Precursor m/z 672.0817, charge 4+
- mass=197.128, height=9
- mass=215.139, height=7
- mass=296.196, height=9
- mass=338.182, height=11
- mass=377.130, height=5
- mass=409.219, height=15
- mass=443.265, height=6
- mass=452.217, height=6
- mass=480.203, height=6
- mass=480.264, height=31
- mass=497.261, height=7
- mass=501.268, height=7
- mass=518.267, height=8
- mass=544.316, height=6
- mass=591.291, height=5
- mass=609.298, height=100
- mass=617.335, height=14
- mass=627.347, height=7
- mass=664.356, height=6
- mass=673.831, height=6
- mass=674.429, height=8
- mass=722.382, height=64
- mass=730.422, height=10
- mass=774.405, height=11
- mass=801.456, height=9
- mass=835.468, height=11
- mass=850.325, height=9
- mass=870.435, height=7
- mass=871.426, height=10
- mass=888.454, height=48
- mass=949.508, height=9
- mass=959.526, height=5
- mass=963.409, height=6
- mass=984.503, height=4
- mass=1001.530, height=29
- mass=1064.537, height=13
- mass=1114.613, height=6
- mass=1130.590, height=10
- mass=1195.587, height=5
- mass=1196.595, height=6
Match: PVVFTTENILSSSDMDNLIEAAYR
Certainty: 0.99
Modified residues: none; Precursor error: -1.0 ppm; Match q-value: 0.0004; Protein's organism: Synechocystis sp.; Neutral mass: 2684.298 Da
Assignments: y2 +YR = 338.182; y3 +A = 409.219; y5 +EA = 609.298; y6 +I = 722.382; y7 +L = 835.468; y8 +N = 949.508; y9 +D = 1064.537; y10 +M = 1195.587; b2 +PV = 197.128; b3 +V = 296.196; b4 +F = 443.265; b5 +T = 544.316; b7 +TE = 774.405; b9 +NI = 1001.530; b10 +L = 1114.613; y5-H2O = 591.291; b6-H2O = 627.347; b8-H2O = 870.435; b8-NH3 = 871.426; b9-NH3 = 984.503; internal SSSD = 377.130; y10 13C = 1196.595

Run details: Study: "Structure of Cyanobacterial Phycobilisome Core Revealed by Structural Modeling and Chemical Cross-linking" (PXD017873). Organism(s): Synechocystis sp. PCC 6803 substr. GT-S. Cleavage enzyme: trypsin. MS instrument: Q Exactive HF.